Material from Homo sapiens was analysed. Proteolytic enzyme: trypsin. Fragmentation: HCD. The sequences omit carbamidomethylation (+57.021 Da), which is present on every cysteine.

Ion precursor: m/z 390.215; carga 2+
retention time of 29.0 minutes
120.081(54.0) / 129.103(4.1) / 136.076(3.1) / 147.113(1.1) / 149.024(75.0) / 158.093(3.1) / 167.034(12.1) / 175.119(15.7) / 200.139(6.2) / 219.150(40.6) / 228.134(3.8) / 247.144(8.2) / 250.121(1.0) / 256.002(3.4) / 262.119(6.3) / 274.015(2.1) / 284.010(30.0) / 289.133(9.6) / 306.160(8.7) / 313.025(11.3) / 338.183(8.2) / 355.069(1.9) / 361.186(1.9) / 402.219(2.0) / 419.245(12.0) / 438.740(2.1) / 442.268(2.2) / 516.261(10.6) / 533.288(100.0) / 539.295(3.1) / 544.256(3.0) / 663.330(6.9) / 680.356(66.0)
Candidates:
* VFNIMR [near certain]
Mods: none
Calculated monoisotopic mass: 778.4160 Da
Share of listed intensity explained: 68%
Source protein: Eukaryotic translation initiation factor 2 subunit 2 (EIF2S2, P20042)
Measured neutral mass: 778.415 Da
Order taken from the database: none
Assigned peaks: {"175.119": "y1+", "306.160": "y2+", "419.245": "y3+", "533.288": "y4+", "680.356": "y5+", "247.144": "b2+", "361.186": "b3+", "158.093": "y1-NH3+", "289.133": "y2-NH3+", "402.219": "y3-NH3+", "516.261": "y4-NH3+", "663.330": "y5-NH3+", "219.150": "a2+", "200.139": "NI-CO internal", "228.134": "NI internal", "262.119": "FN internal", "120.081": "imm. F"}